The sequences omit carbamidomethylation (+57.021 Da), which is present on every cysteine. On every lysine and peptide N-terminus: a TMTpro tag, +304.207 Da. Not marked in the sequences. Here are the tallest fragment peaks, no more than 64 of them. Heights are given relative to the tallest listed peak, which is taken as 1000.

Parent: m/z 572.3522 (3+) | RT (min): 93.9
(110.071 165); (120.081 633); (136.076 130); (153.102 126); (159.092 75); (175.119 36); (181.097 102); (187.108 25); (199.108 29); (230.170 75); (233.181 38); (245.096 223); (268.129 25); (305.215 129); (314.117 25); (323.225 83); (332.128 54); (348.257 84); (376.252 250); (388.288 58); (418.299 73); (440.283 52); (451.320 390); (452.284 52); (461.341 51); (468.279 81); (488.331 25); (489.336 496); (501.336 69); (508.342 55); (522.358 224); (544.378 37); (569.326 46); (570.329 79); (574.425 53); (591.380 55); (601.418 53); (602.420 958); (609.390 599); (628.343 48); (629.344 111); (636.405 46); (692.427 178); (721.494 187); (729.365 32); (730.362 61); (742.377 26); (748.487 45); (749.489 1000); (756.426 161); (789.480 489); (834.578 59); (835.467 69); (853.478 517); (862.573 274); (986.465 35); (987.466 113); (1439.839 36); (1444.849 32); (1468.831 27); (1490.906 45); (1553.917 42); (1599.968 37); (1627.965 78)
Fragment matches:
- 451.320: y1
- 522.358: y2
- 609.390: y3
- 756.426: y4
- 853.478: y5
- 376.252: b1
- 489.336: b2
- 602.420: b3
- 749.489: b4
- 862.573: b5
- 591.380: y3-H2O
- 692.427: y4-CH4SO
- 789.480: y5-CH4SO
- 835.467: y5-H2O
- 348.257: a1
- 461.341: a2
- 574.425: a3
- 721.494: a4
- 834.578: a5
- 245.096: int(PM[Oxidation])
- 314.117: int(PM[Oxidation]S-H2O)
- 332.128: int(PM[Oxidation]S)
- 120.081: imm. F
- 305.215: tag ion
Leading candidate: AILFLPM[Oxidation]SAK
Chance of being right: 99%
Molecular formula: C68[13C]14H137N13[15N]4O19S
Explained intensity: 75%
Neutral mass: 1714.035 Da
Order not fixed by the main ion series: none

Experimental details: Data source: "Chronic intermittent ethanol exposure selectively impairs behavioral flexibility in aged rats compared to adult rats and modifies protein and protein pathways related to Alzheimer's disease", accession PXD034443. Organism of origin: Rattus norvegicus. Hippocampus homogenized in 8 M urea/HEPES by sonication, reduced with TCEP, alkylated with iodoacetamide, trypsin digested; TMTpro labelled, fractionated, phosphopeptides enriched for phospho runs; analysed on Q Exactive HF. Experimental condition: material: hippocampus; time: young adult (8 weeks old at start); tmt mix: ethanol gavage and water gavage rats; fraction: 2. Enzymatic digestion was performed using trypsin. Spectra were acquired on Q Exactive HF.